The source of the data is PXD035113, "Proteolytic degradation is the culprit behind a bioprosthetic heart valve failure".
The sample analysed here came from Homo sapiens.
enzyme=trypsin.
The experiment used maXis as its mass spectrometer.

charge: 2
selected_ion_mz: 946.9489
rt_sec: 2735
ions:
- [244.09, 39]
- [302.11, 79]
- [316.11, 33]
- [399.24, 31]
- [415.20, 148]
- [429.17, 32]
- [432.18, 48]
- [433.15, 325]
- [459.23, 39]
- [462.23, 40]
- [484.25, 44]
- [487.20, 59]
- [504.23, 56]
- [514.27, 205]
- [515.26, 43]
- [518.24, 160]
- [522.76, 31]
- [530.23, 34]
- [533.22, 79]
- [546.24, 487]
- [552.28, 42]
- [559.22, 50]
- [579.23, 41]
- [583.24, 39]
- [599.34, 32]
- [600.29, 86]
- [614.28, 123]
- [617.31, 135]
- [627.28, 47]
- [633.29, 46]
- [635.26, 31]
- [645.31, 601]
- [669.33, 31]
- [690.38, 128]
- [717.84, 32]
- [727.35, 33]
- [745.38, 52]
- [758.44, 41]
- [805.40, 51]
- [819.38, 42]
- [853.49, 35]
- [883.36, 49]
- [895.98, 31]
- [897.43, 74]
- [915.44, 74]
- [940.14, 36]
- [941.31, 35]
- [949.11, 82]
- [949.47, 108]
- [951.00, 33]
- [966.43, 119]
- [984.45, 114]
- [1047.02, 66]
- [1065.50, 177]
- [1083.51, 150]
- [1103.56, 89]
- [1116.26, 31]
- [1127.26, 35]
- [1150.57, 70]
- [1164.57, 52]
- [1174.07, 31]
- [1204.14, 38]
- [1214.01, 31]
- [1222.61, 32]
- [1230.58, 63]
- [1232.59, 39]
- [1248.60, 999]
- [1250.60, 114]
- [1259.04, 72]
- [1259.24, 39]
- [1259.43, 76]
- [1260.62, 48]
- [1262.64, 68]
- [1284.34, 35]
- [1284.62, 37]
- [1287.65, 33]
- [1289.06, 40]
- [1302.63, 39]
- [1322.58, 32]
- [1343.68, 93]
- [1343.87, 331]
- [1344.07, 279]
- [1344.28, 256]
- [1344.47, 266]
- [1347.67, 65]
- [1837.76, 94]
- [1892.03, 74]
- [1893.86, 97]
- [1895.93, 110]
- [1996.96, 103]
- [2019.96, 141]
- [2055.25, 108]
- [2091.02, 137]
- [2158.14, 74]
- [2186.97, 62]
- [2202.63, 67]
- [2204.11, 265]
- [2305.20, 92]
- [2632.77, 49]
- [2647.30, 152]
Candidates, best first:
1) MDWLVPATC(cam)EPIQSVF [75%]
Neutral mass: 1891.883 Da
Peak assignments: {"690.38": "y6", "1248.60": "y11", "1347.67": "y12", "433.15": "b3", "546.24": "b4", "645.31": "b5", "462.23": "y4-H2O", "1230.58": "y11-H2O", "518.24": "a4", "617.31": "a5", "399.24": "int. WLV", "415.20": "int. DWL", "514.27": "int. DWLV", "559.22": "int. PATC(cam)E"}